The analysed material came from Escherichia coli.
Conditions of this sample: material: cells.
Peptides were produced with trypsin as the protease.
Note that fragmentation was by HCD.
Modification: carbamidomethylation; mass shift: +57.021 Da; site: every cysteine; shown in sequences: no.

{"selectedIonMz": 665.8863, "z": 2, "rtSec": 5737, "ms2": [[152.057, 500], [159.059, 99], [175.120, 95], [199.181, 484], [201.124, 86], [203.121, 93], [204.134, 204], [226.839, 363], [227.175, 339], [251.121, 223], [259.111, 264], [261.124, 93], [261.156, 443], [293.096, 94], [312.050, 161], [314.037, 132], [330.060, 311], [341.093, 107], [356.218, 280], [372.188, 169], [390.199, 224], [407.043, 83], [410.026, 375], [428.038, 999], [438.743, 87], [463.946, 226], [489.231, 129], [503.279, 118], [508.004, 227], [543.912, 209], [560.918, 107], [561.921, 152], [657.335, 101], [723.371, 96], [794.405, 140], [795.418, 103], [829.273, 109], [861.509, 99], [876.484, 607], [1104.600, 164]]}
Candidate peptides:
1. LIEVPVEYIAGK (prob. 90%)
Chemical formula: C63H103N13O18; Calculated monoisotopic mass: 1329.7544 Da; Intensity explained: 26%; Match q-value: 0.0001; Source protein: DNA-directed RNA polymerase subunit beta (rpoB, P0A8V4); Protein's organism: Escherichia coli; Residues the ladder does not order: P5-A10, G11-K12
Fragment assignments: [(199.181, "a2"), (204.134, "y2"), (227.175, "b2"), (356.218, "b3"), (438.743, "y8++"), (489.231, "int. PVEY"), (876.484, "y8"), (1104.600, "y10")]